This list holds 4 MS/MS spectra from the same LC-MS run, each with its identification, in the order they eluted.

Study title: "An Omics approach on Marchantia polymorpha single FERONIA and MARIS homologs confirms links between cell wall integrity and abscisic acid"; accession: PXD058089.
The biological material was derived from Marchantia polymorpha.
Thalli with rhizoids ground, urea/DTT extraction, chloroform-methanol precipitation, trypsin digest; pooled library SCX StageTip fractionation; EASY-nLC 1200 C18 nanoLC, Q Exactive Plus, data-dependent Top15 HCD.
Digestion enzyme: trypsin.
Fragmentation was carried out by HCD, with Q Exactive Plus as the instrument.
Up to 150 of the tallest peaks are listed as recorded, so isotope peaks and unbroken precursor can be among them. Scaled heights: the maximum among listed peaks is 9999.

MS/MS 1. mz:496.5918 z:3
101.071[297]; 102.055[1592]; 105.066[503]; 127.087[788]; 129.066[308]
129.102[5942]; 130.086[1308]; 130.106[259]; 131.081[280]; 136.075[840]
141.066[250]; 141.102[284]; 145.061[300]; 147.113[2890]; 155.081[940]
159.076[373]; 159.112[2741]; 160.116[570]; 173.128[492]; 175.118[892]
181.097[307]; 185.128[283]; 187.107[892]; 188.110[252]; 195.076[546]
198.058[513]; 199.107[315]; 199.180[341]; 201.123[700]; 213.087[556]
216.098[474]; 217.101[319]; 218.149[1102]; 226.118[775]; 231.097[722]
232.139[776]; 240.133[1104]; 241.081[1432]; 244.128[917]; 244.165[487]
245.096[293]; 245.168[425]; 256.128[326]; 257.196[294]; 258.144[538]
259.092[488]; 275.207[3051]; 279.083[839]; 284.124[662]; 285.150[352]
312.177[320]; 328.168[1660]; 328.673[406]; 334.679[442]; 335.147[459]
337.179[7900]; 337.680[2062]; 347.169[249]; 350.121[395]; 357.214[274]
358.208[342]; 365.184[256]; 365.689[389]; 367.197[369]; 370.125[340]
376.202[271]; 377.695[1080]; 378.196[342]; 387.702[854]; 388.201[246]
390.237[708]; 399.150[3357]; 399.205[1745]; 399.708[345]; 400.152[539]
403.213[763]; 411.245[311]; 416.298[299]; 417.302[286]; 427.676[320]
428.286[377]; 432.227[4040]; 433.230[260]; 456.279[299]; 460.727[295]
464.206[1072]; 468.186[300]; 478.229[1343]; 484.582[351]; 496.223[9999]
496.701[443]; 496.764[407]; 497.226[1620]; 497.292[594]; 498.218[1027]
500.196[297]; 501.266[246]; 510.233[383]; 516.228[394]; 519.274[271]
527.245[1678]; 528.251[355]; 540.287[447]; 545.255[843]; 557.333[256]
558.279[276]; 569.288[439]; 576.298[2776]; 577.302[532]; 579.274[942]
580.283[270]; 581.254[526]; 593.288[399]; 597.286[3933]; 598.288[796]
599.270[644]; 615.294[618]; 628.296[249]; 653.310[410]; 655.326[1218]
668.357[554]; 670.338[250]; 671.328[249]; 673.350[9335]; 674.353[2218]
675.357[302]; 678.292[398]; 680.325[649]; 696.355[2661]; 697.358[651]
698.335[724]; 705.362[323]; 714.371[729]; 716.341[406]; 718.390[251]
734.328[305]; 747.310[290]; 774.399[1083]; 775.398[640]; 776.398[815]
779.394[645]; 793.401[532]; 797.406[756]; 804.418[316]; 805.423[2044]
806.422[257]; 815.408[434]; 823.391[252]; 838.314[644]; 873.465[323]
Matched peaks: y1+ (147.11), y2+ (275.21), y3+ (390.24), y4+ (519.27), y5+ (576.30), y6+ (673.35), y6++ (337.18), y7+ (774.40), y7++ (387.70), y8+ (873.47), b2+ (259.09), b4+ (516.23), b5+ (615.29), b6+ (714.37), b7+ (815.41), b12++ (671.33), y1-H2O+ (129.10), y1-NH3+ (130.09), y2-H2O+ (257.20), y3-NH3++ (187.11), y4-H2O+ (501.27), b2-H2O+ (241.08), b3-H2O+ (370.13), b4-H2O+ (498.22), b5-H2O+ (597.29), b6-H2O+ (696.36), b7-H2O+ (797.41), b7-H2O++ (399.21), a1+ (102.06), a2+ (231.10), int(PG-CO) (127.09), int(PG) (155.08), int(VT-CO) (173.13), int(TP-H2O) (181.10), int(TP) (199.11), int(VT) (201.12), int(EK-H2O) (240.13), int(DK) (244.13), int(TPG) (256.13), int(EK) (258.14), int(PGE) (284.12), int(EKV) (357.21), int(PGED) (399.15), int(KVVT) (428.29), int(EKVV) (456.28), int(PGEDK) (527.25), y1-H2O+ 13C (130.11), y6++ 13C (337.68), y7++ 13C (388.20), b7-H2O++ 13C (399.71), int(PGED) 13C (400.15), int(PGEDK) 13C (528.25), y5+ 13C (577.30), b5-H2O+ 13C (598.29), y6+ 13C (674.35), y6+ 13C2 (675.36), b6-H2O+ 13C (697.36), y7+ 13C (775.40)
Match: EEEKVVTPGEDKK
Probability correct: 99%
Runners-up: none in contention
Mods: none | Chemical formula: C63H106N16O25 | Residues the ladder does not order: E3-K4

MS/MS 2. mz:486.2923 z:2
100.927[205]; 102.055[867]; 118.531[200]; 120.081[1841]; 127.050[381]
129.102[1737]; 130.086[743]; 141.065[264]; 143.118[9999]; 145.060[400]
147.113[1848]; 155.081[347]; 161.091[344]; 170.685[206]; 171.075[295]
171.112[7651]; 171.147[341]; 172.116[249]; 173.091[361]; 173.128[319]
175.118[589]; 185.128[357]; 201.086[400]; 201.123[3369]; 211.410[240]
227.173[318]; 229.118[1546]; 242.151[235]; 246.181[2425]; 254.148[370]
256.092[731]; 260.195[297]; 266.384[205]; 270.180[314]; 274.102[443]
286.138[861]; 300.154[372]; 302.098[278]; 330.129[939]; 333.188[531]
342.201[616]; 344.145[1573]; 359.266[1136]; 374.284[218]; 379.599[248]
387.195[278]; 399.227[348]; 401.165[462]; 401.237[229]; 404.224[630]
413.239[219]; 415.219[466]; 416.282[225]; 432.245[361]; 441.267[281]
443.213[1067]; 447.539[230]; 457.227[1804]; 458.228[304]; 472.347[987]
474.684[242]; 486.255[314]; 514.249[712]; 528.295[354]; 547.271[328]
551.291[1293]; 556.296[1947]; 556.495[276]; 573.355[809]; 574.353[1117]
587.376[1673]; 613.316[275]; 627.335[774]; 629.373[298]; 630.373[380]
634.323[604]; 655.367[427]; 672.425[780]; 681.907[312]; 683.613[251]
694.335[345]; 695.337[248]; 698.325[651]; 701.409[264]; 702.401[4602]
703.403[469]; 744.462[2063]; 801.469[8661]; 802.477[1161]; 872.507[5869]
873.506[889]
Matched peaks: y1+ (147.11), y2+ (246.18), y3+ (359.27), y4+ (472.35), y5+ (587.38), y6+ (702.40), y7+ (801.47), y7++ (401.24), y8+ (872.51), b2+ (171.11), b3+ (270.18), b6+ (613.32), y1-H2O+ (129.10), y1-NH3+ (130.09), a2+ (143.12), int(DL-CO) (201.12), int(LL) (227.17), int(DL) (229.12), int(AVD) (286.14), int(VDD) (330.13), int(DLL) (342.20), int(DDL) (344.15), int(AVDD) (401.17), int(DLLV) (441.27), int(VDDL) (443.21), int(DDLL) (457.23), b2+ 13C (172.12), int(DDLL) 13C (458.23), y6+ 13C (703.40), y7+ 13C (802.48), y8+ 13C (873.51)
Match: VAVDDLLVK
Probability correct: 99%
Runners-up: none in contention
Mods: none | Chemical formula: C44H78N10O14 | Residues the ladder does not order: none
Probably mixed in: GSEVADSIM(ox)FATGR (3+), giving b2+ (145.06), y1+ (175.12), b3+ (274.10), y3+ (333.19), y4+ (404.22), y5+ (551.29), y6+ (698.33)

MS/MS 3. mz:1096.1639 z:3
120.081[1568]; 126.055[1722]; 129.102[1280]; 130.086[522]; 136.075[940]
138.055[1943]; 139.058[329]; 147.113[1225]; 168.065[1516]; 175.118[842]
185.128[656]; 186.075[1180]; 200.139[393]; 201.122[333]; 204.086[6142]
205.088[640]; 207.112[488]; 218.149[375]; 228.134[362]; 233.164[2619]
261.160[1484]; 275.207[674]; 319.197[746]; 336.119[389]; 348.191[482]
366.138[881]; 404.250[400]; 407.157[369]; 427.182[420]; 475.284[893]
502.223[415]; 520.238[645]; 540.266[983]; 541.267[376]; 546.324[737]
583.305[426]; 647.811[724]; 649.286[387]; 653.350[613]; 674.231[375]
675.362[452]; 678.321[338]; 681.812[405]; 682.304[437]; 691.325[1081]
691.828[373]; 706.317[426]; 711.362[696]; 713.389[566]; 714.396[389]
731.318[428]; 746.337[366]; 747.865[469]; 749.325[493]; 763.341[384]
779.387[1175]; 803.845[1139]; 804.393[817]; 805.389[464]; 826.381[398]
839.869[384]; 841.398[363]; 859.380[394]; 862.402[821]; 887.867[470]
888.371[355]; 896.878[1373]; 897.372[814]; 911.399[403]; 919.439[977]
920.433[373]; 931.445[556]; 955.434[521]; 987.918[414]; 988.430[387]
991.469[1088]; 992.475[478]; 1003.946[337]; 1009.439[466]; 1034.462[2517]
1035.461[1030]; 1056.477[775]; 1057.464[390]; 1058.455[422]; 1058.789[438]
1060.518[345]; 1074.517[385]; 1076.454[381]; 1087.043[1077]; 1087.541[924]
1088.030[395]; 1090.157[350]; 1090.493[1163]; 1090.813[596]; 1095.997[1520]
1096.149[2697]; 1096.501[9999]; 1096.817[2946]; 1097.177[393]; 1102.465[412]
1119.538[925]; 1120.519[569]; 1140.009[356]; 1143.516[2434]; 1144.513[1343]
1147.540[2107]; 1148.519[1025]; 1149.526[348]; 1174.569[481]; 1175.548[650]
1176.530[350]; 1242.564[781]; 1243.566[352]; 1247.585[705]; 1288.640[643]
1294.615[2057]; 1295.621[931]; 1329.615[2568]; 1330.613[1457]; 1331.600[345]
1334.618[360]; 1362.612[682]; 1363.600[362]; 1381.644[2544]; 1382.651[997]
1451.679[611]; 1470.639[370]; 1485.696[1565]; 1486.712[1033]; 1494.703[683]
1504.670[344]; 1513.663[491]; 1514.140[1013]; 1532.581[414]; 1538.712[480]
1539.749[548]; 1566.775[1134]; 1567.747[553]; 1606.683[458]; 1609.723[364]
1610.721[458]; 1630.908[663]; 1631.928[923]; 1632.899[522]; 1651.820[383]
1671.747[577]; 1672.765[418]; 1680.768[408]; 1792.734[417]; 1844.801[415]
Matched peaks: y1+ (147.11), y2+ (275.21), y3+ (404.25), y4+ (475.28), y5+ (546.32), y6+ (675.36), y8+ (919.44), y9+ (1034.46), y10+ (1147.54), y11+ (1294.62), y11++ (647.81), y12+ (1381.64), y12++ (691.33), y13++ (747.87), y20++ (1148.52), y27++ (1513.66), y27+++ (1009.44), b2+ (261.16), b3+ (348.19), b5+ (520.24), b6+ (649.29), b9+ (991.47), b10+ (1119.54), b11+ (1247.59), b12+ (1362.61), b12++ (681.81), b13++ (746.34), b14+ (1606.68), b14++ (803.85), b16+ (1792.73), b16++ (896.88), y1-H2O+ (129.10), y1-NH3+ (130.09), y27-H2O++ (1504.67), b5-H2O+ (502.22), b16-H2O++ (887.87), b18-H2O++ (987.92), a2+ (233.16), a12+ (1334.62), prec-H2O+++ (1090.16), prec-NH3+++ (1090.49), int(VQ-CO) (200.14), int(LS) (201.12), int(VQ) (228.13), int(FSDG) (407.16), imm F (120.08), y12++ 13C (691.83), b16-H2O++ 13C (888.37), b16++ 13C (897.37), b9+ 13C (992.48), y9+ 13C (1035.46), y11+ 13C (1295.62), y12+ 13C (1382.65)
Match: IFSDGEKDVQQDEDADLSFLDDEEAAEKK
Probability correct: 99%
Runners-up: none in contention
Mods: none | Chemical formula: C139H212N34O58 | Residues the ladder does not order: I1-F2, D4-G5, K7-V9, A15-D16, D22-E23

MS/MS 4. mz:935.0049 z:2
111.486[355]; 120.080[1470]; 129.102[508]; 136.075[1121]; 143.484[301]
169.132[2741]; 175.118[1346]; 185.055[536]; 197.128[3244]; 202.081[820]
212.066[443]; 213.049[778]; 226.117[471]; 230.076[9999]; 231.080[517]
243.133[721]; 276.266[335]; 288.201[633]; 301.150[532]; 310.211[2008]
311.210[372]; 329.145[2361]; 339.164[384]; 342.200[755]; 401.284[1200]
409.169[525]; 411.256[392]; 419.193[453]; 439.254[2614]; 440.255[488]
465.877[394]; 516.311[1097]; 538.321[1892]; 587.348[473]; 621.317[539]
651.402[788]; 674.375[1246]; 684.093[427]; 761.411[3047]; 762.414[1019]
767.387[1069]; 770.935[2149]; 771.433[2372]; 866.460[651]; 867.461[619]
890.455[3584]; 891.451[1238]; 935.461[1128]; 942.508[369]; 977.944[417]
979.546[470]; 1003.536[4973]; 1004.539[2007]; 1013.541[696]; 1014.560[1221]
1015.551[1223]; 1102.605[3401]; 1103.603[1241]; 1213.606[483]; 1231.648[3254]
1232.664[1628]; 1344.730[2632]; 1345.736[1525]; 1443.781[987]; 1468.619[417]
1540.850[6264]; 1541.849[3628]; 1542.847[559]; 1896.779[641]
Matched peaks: y1+ (175.12), y2+ (288.20), y3+ (401.28), y4+ (516.31), y5+ (587.35), y6+ (674.38), y7+ (761.41), y8+ (890.46), y9+ (1003.54), y10+ (1102.61), y11+ (1231.65), y12+ (1344.73), y14+ (1540.85), y14++ (770.94), b2+ (230.08), b3+ (329.15), b7+ (767.39), b8+ (866.46), b9+ (979.55), b2-H2O+ (212.07), b2-NH3+ (213.05), b4-NH3+ (409.17), b6-NH3+ (621.32), a2+ (202.08), a3+ (301.15), int(VP-CO) (169.13), int(VP) (197.13), int(LE) (243.13), int(PVL) (310.21), int(VLE) (342.20), int(PVLE) (439.25), int(PVLEV) (538.32), int(PVLEVL) (651.40), b2+ 13C (231.08), int(PVLE) 13C (440.26), y7+ 13C (762.41), y14++ 13C (771.43), b8+ 13C (867.46), y8+ 13C (891.45), y9+ 13C (1004.54), y10+ 13C (1103.60), y12+ 13C (1345.74), y14+ 13C (1541.85), y14+ 13C2 (1542.85)
Match: DNVPVLEVLESSADILR
Probability correct: 99%
Runners-up: none in contention
Mods: none | Chemical formula: C81H137N21O29 | Residues the ladder does not order: D1-N2, P4-V5